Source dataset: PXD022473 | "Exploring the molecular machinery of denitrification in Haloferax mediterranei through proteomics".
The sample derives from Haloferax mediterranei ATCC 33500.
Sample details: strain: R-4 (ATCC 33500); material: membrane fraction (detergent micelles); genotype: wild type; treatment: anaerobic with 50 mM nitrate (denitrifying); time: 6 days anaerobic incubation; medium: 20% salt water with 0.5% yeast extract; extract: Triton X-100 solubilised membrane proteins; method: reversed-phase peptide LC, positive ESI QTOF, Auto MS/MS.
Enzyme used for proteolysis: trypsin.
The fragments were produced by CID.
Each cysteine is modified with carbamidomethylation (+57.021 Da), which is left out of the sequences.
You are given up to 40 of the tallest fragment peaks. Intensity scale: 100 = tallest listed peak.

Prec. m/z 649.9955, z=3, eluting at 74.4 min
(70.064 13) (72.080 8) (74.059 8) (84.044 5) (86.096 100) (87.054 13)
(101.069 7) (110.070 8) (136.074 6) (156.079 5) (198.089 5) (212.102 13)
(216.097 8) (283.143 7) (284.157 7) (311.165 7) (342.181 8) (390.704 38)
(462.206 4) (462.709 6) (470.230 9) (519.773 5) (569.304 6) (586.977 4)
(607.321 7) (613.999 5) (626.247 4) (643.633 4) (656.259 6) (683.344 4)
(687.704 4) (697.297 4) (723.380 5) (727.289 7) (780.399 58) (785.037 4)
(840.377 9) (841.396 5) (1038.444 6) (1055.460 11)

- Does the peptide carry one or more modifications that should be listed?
  No modification to report.

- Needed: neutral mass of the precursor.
  It comes to 1946.965 Da, via (m/z − 1.00728) × 3.

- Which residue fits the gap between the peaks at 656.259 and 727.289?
  The spacing of 71.030 matches alanine (A), whose residue mass is 71.037.

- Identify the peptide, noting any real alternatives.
  YFETDAITNIPNVQSVH, 90%

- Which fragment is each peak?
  [(86.10, "L/I immonium"), (780.40, "y7"), (390.70, "y7++"), (70.06, "P immonium"), (87.05, "N immonium"), (212.10, "int. PN"), (1055.46, "b9"), (470.23, "y4"), (840.38, "b7"), (72.08, "V immonium"), (74.06, "T immonium"), (342.18, "y3"), (110.07, "H immonium"), (216.10, "int. TN"), (727.29, "b6"), (283.14, "a2"), (569.30, "y5"), (656.26, "b5"), (136.07, "Y immonium"), (1038.44, "b9-NH3"), (84.04, "E-H2O immonium"), (198.09, "int. TN-H2O"), (156.08, "y1"), (683.34, "y6")]

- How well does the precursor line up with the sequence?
  Calculated m/z 649.9864 implies an error of +14.0 ppm.

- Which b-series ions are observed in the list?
  b5, b6, b7 and b9.

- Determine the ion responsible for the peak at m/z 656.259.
  m/z 656.259 is due to b5, that is, the first 5 residues (YFETD), charge 1+.

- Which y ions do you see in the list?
  y1, y3, y4, y5, y6 and y7.